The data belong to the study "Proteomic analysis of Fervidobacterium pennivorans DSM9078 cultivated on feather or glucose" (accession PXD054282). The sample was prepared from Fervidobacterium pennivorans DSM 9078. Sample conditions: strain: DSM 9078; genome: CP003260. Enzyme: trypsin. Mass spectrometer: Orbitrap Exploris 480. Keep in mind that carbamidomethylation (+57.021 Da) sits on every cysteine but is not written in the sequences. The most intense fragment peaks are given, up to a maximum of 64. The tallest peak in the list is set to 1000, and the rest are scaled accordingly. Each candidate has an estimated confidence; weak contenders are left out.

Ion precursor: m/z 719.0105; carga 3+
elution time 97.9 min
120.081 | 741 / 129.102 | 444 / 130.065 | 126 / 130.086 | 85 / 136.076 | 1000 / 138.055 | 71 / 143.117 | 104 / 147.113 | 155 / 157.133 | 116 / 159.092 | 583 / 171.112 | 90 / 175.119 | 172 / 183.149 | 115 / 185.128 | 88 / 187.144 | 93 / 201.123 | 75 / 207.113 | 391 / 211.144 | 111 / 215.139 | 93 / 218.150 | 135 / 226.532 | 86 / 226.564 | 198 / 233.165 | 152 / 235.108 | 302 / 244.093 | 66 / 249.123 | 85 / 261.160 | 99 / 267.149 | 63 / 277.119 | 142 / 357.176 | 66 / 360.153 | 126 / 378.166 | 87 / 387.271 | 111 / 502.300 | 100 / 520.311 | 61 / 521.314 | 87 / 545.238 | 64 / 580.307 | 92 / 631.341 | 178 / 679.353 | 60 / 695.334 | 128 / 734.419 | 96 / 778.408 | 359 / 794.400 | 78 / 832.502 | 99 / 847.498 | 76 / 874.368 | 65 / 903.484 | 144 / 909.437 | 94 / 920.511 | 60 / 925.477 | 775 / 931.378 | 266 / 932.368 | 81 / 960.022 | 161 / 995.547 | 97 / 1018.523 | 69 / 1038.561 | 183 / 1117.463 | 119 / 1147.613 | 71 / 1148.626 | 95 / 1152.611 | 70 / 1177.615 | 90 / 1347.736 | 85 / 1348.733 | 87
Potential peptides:
* AM[Oxidation]AKDDPEGWIFFEDVLR | highly likely
Modified residues: oxidation on M2 | Formula: C98H143N23O30S | Precursor mass error: +0.2 ppm | Bonds covered: 10 of 17 | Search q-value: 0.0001 | Organism: Fervidobacterium pennivorans | Neutral mass: 2154.010 Da | Termini: one end was not made by the enzyme | Order taken from the database: M2-E8, V16-L17
Peak assignments: [(925.48, "y7"), (120.08, "immonium F"), (159.09, "immonium W"), (778.41, "y6"), (931.38, "b9"), (1038.56, "y8"), (631.34, "y5"), (175.12, "y1"), (695.33, "y17+++"), (1117.46, "b10"), (387.27, "y3"), (502.30, "y4"), (874.37, "b8")]